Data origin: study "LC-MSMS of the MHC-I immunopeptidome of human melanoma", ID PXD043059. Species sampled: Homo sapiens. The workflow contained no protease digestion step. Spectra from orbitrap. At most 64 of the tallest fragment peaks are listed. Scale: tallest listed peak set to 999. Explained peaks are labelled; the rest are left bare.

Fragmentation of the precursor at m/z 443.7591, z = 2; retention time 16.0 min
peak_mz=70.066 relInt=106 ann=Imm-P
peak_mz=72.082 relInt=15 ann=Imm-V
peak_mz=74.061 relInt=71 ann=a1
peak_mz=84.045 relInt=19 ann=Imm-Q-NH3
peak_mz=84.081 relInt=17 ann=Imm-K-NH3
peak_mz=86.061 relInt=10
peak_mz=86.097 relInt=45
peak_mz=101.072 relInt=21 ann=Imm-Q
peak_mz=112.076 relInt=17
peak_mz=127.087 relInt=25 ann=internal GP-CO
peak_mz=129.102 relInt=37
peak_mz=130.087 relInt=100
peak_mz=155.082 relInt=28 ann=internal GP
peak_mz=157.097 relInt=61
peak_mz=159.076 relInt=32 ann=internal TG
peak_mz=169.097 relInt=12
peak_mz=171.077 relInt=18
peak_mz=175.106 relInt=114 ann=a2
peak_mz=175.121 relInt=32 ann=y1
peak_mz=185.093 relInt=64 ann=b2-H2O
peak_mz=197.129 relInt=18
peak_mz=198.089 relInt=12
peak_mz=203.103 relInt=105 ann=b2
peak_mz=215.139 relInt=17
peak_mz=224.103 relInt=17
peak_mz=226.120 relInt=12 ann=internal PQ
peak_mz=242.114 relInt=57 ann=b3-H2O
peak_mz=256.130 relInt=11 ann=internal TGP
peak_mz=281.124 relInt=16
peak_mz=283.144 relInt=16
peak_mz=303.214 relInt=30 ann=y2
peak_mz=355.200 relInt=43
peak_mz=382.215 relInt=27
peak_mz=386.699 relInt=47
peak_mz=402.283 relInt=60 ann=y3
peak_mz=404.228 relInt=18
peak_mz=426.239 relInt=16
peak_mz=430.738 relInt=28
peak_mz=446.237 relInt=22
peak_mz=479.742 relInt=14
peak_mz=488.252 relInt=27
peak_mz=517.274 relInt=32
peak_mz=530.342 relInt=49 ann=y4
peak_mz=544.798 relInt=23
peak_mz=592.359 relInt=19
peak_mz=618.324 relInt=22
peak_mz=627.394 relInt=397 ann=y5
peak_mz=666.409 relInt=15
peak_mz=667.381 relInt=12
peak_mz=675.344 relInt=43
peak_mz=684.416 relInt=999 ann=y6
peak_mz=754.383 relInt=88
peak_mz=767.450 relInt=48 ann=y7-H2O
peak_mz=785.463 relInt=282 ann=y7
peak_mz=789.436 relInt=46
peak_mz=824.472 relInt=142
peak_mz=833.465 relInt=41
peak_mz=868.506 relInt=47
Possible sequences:
- TTGPQVKR - 0.99
PTMs: none; Calculated mass: 885.5032 Da; Mass error: +0.5 ppm; Share of listed intensity explained: 69%; Cleavages seen: 7 of 7; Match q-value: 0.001; From protein: Zinc finger CCCH domain-containing protein 18 (ZC3H18, Q86VM9); Location: 504-511; Species: Homo sapiens; Residues the ladder does not order: none